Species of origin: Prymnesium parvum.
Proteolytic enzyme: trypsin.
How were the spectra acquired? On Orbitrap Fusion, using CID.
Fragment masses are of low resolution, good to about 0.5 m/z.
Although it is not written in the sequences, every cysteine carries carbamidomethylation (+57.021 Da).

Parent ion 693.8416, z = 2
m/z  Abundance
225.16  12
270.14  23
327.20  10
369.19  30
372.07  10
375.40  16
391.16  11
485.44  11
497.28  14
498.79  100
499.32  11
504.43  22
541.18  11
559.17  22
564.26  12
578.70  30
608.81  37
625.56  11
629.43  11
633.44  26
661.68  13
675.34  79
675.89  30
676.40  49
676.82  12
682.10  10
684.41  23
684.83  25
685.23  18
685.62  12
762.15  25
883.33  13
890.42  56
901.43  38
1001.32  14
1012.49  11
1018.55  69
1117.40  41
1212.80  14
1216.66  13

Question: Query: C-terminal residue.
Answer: Arginine (R)

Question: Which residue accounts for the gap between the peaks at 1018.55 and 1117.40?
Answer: It works out to 98.85, which fits valine (V) (residue mass 99.07).

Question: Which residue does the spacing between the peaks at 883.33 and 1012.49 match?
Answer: Difference 129.16, in line with glutamate (E) (residue mass 129.04).

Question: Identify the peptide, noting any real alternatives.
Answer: AVVVQQEEEAER
How sure: secure, 99%
Competing matches: none found

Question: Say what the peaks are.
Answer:
b3	270.14
b4	369.19
y3	375.40
b5	497.28
y4	504.43
y10++	608.81
b6	625.56
y5	633.44
p-H2O++	684.83
y6	762.15
b8	883.33
y7	890.42
b9	1012.49
y8	1018.55
y9	1117.40
b11	1212.80
y10	1216.66